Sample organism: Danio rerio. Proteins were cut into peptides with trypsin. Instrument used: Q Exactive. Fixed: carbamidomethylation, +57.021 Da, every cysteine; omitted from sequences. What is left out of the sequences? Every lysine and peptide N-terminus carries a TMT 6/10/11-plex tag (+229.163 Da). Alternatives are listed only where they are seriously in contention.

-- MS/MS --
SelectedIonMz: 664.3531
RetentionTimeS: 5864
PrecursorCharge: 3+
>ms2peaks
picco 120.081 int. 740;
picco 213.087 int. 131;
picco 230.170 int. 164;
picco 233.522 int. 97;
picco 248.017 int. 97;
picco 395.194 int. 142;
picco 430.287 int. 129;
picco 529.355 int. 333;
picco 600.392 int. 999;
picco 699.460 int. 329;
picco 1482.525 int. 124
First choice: TVVAVPDVTEAASGADFL
Match confidence: 0.60
Not ruled out: something else (prob. 0.40)
Observed mass: 1990.037 Da
Explained peaks: 120.081: F immonium | 213.087: internal PD | 230.170: intact tag | 430.287: b2 | 529.355: b3 | 600.392: b4 | 699.460: b5